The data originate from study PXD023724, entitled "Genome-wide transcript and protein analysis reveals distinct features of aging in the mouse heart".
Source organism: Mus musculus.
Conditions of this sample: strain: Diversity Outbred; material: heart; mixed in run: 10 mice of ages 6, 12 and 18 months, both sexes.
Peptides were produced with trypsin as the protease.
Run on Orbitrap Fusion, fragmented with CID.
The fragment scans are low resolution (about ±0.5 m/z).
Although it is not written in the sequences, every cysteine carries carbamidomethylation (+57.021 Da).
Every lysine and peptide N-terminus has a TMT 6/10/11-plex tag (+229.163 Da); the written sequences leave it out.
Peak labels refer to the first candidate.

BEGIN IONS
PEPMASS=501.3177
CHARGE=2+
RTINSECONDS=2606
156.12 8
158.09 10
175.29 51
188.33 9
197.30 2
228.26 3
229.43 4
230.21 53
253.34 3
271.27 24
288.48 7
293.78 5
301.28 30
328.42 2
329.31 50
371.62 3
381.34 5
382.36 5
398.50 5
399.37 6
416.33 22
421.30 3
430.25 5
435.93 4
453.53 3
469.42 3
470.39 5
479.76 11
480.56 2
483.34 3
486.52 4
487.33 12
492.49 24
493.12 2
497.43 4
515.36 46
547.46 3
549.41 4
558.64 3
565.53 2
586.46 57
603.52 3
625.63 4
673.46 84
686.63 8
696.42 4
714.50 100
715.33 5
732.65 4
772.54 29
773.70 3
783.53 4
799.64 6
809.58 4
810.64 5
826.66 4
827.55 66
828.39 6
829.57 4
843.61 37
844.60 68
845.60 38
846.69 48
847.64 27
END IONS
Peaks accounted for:
| m/z | ion |
|---|---|
| 175.29 | y1 |
| 487.33 | y4 |
| 586.46 | y5 |
| 673.46 | y6 |
| 329.31 | b1 |
| 515.36 | b3 |
| 714.50 | b5 |
| 827.55 | b6 |
| 158.09 | y1-NH3 |
| 271.27 | y2-NH3 |
| 470.39 | y4-NH3 |
| 497.43 | b3-H2O |
| 696.42 | b5-H2O |
| 809.58 | b6-H2O |
| 810.64 | b6-NH3 |
| 301.28 | a1 |
| 416.33 | y3 or b2 |
| 492.49 | prec-H2O++ |
| 715.33 | b5 isotope |
| 828.39 | b6 isotope |
Interpretation: VSVAQLR
Posterior probability: 0.99
PTMs: only the fixed ones; Theoretical neutral mass: 1000.6232 Da; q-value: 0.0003; Protein: Supervillin (Svil, Q8K4L3); Position in protein: 553-559; Protein's organism: Mus musculus; Measured neutral mass: 1000.621 Da; Order not shown by the fragments: A4-Q5